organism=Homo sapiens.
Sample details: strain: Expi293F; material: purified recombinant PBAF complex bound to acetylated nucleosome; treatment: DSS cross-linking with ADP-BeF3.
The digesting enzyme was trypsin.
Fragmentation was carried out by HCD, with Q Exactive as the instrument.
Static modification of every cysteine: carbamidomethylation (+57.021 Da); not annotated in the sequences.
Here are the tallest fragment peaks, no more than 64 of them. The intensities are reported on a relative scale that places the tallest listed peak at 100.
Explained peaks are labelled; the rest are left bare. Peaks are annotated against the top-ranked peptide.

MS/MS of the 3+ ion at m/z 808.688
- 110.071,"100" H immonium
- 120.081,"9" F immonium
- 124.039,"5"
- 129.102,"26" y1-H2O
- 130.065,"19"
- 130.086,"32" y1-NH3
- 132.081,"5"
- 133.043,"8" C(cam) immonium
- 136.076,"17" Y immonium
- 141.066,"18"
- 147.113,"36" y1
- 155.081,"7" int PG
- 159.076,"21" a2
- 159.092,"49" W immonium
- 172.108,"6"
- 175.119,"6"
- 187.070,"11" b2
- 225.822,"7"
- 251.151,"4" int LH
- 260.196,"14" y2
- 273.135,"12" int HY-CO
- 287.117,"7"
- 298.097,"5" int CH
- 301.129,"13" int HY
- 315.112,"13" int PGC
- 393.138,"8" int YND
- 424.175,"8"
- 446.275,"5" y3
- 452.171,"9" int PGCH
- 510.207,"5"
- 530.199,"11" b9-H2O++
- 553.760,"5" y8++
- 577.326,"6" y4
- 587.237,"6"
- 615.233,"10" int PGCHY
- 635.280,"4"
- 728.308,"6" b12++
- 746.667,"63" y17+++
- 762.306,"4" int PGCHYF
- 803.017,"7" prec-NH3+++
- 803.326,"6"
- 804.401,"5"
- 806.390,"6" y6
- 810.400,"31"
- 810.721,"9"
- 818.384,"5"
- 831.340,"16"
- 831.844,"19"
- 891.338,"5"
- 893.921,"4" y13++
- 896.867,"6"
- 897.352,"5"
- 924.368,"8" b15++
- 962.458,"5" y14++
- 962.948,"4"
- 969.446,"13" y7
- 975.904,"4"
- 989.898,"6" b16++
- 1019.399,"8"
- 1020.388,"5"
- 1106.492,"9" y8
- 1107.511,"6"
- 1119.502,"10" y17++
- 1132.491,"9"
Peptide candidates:
  GEPGCHYFEQLHYNDMWLK: very high, 99%
Modifications: only the fixed ones; Formula: C110H150N28O31S2; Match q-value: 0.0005; Organism: Homo sapiens; Neutral mass: 2423.042 Da